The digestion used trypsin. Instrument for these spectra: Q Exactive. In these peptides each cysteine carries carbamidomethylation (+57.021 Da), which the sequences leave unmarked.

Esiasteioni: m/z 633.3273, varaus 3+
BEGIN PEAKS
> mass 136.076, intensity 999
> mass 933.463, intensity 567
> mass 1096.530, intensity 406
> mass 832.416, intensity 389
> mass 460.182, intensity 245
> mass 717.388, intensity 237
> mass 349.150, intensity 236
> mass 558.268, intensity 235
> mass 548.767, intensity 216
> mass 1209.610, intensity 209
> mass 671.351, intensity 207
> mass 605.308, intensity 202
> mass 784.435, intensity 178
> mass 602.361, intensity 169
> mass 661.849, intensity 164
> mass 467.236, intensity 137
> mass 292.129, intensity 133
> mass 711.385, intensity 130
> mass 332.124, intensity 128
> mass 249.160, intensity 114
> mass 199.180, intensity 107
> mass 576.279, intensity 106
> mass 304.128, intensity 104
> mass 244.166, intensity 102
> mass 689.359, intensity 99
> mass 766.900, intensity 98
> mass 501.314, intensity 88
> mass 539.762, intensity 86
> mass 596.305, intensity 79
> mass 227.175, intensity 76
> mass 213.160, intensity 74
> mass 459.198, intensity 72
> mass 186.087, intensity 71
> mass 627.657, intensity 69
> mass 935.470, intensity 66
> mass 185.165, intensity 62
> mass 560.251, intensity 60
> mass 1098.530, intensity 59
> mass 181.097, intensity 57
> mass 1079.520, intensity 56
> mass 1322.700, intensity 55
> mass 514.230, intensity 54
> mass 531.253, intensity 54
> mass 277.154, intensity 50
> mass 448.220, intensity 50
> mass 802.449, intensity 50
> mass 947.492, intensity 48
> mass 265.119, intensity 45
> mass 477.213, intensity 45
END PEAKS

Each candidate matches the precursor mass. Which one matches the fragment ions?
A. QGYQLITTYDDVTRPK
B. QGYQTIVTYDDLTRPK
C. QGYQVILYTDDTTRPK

C, which is QGYQVILYTDDTTRPK. Matching b and y ions: 6 for A, 6 for B and 20 for C.

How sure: 99%
Peak labels:
imm(Y)	136.076
int(VI-CO)	185.165
b2	186.087
int(IL-CO)	199.180
int(VI)	213.160
int(IL)	227.175
y2	244.166
int(LY-CO)	249.160
int(YT)	265.119
int(LY)	277.154
int(YQ)	292.129
b3-NH3	332.124
b3	349.150
int(GYQV)	448.220
b4-H2O	459.198
b4-NH3	460.182
y8^2	467.236
b4	477.213
y4	501.314
y9-H2O^2	539.762
y9^2	548.767
b5-H2O	558.268
b5	576.279
y10-H2O^2	596.305
y5	602.361
y10^2	605.308
p-NH3^3	627.657
y11^2	661.849
b6-H2O	671.351
b6	689.359
y12^2	711.385
y6	717.388
y13-NH3^2	766.900
b7-H2O	784.435
b7	802.449
y7	832.416
y8	933.463
b8-H2O	947.492
y9	1096.530
y10	1209.610
y11	1322.700